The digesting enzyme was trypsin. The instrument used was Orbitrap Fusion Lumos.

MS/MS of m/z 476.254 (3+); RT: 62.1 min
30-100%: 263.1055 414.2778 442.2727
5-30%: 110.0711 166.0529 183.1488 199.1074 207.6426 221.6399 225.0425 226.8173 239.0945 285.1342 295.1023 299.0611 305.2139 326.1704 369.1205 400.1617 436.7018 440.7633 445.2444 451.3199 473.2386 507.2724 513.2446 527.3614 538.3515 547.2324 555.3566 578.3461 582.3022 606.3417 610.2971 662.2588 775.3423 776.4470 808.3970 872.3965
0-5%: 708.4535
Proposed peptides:
- [TMTpro]-HLPLDFHPM[Oxidation] (confidence 98%)
Theoretical neutral mass: 1425.7399 Da
Backbone bonds with an ion: 8 of 8
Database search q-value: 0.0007
Protein match: Disulfide interchange protein (Bd0789, Q6MPQ8)
Residues: 138-146
Cleavage: one end was not made by the enzyme
Peak assignments: 166.0529 is y1; 263.1055 is y2; 400.1617 is y3; 547.2324 is y4; 662.2588 is y5; 775.3423 is y6; 872.3965 is y7; 436.7018 is y7++; 442.2727 is b1; 221.6399 is b1++; 555.3566 is b2; 440.7633 is b5++; 199.1074 is y2-CH4SO; 808.3970 is y7-CH4SO; 414.2778 is a1; 527.3614 is a2; 285.1342 is int. FH; 326.1704 is int. PLD; 473.2386 is int. PLDF; 513.2446 is int. LDFH; 610.2971 is int. PLDFH; 110.0711 is imm(H); 305.2139 is intact tag